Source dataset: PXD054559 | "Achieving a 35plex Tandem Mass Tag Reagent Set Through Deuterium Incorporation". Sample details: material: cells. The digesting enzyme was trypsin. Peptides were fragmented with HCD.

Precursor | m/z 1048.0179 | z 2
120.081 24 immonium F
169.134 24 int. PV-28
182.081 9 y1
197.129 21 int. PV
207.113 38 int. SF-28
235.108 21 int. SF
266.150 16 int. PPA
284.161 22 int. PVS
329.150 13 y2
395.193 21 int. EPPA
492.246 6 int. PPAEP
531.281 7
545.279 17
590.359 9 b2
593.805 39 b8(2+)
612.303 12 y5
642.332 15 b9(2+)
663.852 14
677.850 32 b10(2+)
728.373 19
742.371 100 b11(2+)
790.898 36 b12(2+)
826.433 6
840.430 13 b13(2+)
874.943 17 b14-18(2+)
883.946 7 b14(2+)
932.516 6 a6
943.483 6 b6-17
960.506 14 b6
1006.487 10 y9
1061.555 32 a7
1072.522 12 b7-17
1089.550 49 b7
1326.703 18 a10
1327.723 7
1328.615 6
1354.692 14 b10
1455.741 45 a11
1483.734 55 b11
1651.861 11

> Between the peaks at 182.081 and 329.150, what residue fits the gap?
The interval measures 147.069 and matches phenylalanine (F), residue mass 147.068.

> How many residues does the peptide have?
Number of residues: 16.

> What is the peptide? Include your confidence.
(tmtpro)-ERPGSEEPPAEPVSFY, probability 99%